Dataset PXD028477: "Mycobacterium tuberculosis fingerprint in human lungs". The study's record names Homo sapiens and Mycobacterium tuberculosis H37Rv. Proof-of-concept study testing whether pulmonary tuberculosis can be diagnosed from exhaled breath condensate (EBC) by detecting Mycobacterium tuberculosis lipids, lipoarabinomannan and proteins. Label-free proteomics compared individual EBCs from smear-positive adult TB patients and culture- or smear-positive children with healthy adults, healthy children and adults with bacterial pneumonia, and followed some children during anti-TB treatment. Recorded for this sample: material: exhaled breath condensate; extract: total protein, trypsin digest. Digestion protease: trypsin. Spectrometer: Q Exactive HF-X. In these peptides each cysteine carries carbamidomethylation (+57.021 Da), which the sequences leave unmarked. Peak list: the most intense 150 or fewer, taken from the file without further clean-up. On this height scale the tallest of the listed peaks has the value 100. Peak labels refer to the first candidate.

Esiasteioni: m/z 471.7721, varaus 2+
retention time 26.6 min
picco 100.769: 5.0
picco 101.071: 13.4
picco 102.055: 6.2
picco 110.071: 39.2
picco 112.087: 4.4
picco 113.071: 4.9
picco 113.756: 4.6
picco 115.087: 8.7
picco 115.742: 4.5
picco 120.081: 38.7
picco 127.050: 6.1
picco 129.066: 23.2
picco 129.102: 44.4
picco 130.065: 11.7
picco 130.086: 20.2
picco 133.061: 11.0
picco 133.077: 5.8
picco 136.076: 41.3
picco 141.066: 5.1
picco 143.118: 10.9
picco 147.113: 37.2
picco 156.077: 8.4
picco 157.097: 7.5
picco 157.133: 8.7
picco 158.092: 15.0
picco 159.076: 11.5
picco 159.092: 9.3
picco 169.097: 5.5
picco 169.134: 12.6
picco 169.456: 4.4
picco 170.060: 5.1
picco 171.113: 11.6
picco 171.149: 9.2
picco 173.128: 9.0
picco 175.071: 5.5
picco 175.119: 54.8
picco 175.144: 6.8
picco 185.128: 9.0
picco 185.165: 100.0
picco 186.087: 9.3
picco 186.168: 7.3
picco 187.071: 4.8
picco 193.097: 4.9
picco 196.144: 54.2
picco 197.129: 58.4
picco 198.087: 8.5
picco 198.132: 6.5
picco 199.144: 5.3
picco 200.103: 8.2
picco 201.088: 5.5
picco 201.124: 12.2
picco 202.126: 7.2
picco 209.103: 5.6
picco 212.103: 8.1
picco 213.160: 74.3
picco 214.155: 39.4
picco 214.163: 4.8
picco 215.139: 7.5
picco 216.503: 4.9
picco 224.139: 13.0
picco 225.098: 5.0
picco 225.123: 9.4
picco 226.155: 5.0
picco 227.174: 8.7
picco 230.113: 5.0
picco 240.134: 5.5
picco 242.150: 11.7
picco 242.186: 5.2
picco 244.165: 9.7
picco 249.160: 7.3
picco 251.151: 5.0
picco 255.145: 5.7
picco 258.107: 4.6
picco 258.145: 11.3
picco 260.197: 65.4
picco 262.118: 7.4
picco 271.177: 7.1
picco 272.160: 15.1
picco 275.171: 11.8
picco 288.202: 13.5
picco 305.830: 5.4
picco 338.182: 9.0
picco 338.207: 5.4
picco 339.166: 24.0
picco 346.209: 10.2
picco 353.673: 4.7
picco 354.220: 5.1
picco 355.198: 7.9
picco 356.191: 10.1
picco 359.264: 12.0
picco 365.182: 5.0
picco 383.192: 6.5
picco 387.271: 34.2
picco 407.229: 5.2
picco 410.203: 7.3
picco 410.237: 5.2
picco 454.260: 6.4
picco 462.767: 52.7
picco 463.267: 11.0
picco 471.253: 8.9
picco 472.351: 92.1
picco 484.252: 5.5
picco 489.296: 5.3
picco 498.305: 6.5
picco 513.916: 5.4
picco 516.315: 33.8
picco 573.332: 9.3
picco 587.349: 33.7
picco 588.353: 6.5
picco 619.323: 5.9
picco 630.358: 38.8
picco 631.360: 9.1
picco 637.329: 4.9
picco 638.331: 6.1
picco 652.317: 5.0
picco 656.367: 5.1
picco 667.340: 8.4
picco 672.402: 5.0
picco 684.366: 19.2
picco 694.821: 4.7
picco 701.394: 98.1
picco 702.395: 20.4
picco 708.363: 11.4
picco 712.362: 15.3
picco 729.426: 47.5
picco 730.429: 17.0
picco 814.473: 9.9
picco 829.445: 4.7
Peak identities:
  175.119 y1
  288.202 y2
  387.271 y3
  516.315 y4
  587.349 y5
  701.394 y6
  814.473 y7
  242.150 b2
  356.191 b3
  158.092 y1-NH3
  271.177 y2-NH3
  498.305 y4-H2O
  684.366 y6-NH3
  224.139 b2-H2O
  225.123 b2-NH3
  338.182 b3-H2O
  339.166 b3-NH3
  410.203 b4-NH3
  637.329 b6-H2O
  101.071 a1
  214.155 a2
  462.767 p-H2O++
  102.055 imm. E
  112.087 imm. R-NH3
  463.267 p-H2O++ iso1
  588.353 y5 iso1
  702.395 y6 iso1
Rank 1: QINAEVLR
Assignment confidence: confident, 99%
Molecular formula: C40H71N13O13 | Calculated mass: 941.5294 Da | Backbone bonds with an ion: 7 of 7 | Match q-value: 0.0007 | Source protein: Phthiotriol/phenolphthiotriol dimycocerosates methyltransferase (Rv2952, P9WIN3) | Residues whose order the peaks leave open: none